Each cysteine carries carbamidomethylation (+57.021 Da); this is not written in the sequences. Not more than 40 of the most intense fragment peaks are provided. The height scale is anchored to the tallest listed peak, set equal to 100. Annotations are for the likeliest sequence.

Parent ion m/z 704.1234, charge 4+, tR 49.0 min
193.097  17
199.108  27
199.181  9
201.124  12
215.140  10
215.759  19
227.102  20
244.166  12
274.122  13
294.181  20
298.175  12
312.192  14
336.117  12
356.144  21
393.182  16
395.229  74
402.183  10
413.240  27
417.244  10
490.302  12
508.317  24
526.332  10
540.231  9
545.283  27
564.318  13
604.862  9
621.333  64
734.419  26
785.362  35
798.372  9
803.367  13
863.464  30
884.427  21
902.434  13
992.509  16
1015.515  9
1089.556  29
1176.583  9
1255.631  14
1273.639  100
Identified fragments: 199.108 [internal PT]; 201.124 [internal TV]; 215.140 [internal TL]; 227.102 [internal PE]; 274.122 [b2]; 294.181 [internal LPT-H2O]; 298.175 [internal IPS]; 312.192 [internal LPT]; 356.144 [internal PEE]; 395.229 [internal IPSP]; 402.183 [b3]; 413.240 [internal PTLT]; 417.244 [y3]; 540.231 [internal PSPEE]; 545.283 [y9 2+]; 564.318 [y4]; 621.333 [y5]; 734.419 [y6]; 785.362 [b8-H2O]; 803.367 [b8]; 863.464 [y7]; 884.427 [b9-H2O]; 902.434 [b9]; 992.509 [y8]; 1015.515 [b10]; 1089.556 [y9]; 1176.583 [y10]; 1255.631 [y11-H2O]; 1273.639 [y11]
Leading candidate: LCQATGATVLPTLTIPSPEELGFIER
Confidence: confident
Elemental formula: C125H205N31O40S
Theoretical neutral mass: 2812.4681 Da
Mass error: -1.3 ppm
Source protein: T-complex protein 1 subunit theta (EmuJ_000683800, A0A068YAT9)
Protein positions: 324-349
Organism: Echinococcus multilocularis
Precursor neutral mass: 2812.464 Da

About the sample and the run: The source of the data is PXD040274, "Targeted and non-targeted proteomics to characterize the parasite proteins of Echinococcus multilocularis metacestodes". The biological source of the sample is Echinococcus multilocularis. Sample conditions: material: metacestode vesicle tissue; method: nanoLC C18, Q Exactive, data-dependent label-free. Peptides were generated by digestion with trypsin. Note that fragmentation was by HCD.